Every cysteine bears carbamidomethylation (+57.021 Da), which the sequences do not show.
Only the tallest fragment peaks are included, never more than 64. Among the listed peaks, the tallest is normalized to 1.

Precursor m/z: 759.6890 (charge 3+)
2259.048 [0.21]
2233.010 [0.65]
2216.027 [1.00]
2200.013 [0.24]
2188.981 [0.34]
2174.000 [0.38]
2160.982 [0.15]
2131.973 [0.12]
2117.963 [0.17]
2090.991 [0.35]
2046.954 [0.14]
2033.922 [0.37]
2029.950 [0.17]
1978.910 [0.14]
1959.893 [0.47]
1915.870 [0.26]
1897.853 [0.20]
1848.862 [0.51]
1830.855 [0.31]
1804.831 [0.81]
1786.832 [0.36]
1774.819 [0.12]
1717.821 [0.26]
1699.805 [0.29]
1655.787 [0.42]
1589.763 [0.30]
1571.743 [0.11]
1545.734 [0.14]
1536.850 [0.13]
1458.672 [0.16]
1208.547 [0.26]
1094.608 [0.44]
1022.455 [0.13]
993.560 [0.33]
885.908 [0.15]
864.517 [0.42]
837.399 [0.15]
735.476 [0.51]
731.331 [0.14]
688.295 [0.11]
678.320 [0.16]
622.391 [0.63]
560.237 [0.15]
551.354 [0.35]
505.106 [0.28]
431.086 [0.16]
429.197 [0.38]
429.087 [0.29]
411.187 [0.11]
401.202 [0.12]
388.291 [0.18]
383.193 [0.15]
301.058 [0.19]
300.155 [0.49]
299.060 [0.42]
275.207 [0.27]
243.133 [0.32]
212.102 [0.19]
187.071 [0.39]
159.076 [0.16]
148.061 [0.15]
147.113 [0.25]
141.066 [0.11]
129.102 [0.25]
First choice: ADLEMQIESLTEELAYLKK with an iron(III) ion in place of three protons (+52.911 Da) (unlocalised) - good
Protein match: Keratin, type I cytoskeletal 10 (KRT10, P13645); Residues: 267-285; Organism: Homo sapiens; Precursor neutral mass: 2276.045 Da
Annotation:
622.39	y5
735.48	y6
1848.86	y15
300.16	b3
1959.89	y16-H2O
1094.61	y9
864.52	y7
187.07	b2
429.20	b4
551.35	y4
2090.99	y17
2188.98	y18-NH3
993.56	y8
243.13	int LE
1830.86	y15-H2O
1589.76	y13
1699.81	y14-H2O
275.21	y2
1717.82	y14
129.10	y1-H2O
147.11	y1
388.29	y3
159.08	a2
1458.67	y12-H2O
560.24	b5
401.20	a4
411.19	b4-H2O
1571.74	y13-H2O
688.30	b6

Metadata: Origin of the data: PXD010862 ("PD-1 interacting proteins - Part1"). The sample was obtained from Mus musculus. Sample details: material: CD4+ effector T cells; extract: Strep-Tactin affinity purification of PD-1 complexes. The protein sample was treated with trypsin for digestion. The spectra were recorded on Orbitrap Fusion Lumos. Fragment peaks have been charge-reduced to 1+ wherever their charge could be determined.